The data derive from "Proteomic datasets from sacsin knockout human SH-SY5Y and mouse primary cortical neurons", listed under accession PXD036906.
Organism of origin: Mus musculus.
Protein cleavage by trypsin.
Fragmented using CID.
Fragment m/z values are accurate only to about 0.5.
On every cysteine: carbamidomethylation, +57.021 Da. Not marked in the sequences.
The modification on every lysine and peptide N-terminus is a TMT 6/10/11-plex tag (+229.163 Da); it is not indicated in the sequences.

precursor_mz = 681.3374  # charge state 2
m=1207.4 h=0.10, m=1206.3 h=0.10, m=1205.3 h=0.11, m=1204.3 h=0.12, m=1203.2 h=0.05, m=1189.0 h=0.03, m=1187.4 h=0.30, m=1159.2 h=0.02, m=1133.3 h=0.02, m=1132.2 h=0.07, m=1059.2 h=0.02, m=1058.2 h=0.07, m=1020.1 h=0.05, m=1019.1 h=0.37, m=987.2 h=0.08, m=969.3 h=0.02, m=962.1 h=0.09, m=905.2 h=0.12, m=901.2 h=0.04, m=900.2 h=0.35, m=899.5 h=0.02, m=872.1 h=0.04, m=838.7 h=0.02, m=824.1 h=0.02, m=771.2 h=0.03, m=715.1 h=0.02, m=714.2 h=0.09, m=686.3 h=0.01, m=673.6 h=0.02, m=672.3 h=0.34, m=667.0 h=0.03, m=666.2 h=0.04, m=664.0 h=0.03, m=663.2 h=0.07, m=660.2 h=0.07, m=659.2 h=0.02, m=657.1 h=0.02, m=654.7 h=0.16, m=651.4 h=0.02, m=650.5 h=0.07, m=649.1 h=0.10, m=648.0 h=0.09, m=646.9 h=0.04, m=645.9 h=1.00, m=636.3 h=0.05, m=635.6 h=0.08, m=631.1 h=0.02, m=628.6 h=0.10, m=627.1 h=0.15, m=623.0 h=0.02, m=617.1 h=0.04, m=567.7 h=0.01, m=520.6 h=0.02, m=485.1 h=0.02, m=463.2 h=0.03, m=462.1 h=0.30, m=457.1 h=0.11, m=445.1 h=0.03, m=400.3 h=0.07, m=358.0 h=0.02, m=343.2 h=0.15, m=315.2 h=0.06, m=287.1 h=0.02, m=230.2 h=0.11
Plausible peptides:
1. LGGPCGESAER - secure
Mods: only the fixed ones
Elemental formula: C52[13C]4H93N16[15N]O20S
Mass error: -0.4 ppm
Intensity explained: 47%
Protein's organism: Mus musculus
Assignments: 1019.1 is y(10), 900.2 is b(7), 672.3 is precursor-18(2+), 462.1 is y(4), 1187.4 is b(10), 343.2 is b(1), 905.2 is y(8), 457.1 is b(3), 648.0 is y(6), 714.2 is b(5), 962.1 is y(9), 987.2 is b(8), 1058.2 is b(9), 1020.1 is y(10)+i, 901.2 is b(7)+i, 872.1 is a(7), 771.2 is b(6), 463.2 is y(4)+i, 445.1 is y(4)-17, 1059.2 is b(9)+i, 715.1 is b(5)+i, 969.3 is b(8)-18